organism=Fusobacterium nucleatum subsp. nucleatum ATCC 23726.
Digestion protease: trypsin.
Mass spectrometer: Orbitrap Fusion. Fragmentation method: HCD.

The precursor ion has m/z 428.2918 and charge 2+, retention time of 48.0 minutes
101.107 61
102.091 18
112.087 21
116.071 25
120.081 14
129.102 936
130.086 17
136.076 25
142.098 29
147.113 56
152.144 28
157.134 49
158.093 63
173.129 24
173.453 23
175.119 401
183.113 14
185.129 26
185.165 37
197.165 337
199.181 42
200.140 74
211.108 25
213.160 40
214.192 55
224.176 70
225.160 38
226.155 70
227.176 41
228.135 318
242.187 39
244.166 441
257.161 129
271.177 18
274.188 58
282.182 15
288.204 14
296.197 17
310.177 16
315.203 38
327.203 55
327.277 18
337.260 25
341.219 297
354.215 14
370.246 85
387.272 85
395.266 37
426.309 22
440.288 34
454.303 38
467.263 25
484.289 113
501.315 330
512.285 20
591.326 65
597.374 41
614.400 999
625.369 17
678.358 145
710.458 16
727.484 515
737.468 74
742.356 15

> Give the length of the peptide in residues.
7 residues.

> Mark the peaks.
101.107 (a1); 112.087 (Imm-R-17); 158.093 (y1-17); 175.119 (y1); 185.165 (internal-LV-28); 199.181 (internal-II-28); 200.140 (internal-IN-28); 213.160 (internal-LV); 214.192 (a2); 224.176 (b2-18); 225.160 (b2-17); 226.155 (b4-18(2+)); 227.176 (internal-II); 228.135 (internal-IN); 242.187 (b2); 257.161 (y2-17); 274.188 (y2); 327.203 (internal-NLV); 327.277 (a3); 337.260 (b3-18); 341.219 (internal-IIN); 370.246 (y3-17); 387.272 (y3); 440.288 (internal-INLV); 454.303 (internal-IINL); 484.289 (y4-17); 501.315 (y4); 597.374 (y5-17); 614.400 (y5); 710.458 (y6-17); 727.484 (y6)

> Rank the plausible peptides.
KIINLVR
ID confidence: 99%
Next best: none found

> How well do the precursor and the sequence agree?
The mass error is -1.3 ppm, as the calculated m/z is 428.2924.

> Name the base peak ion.
Peak at m/z 614.400, assigned y5: the last 5 residues (INLVR), charge 1+.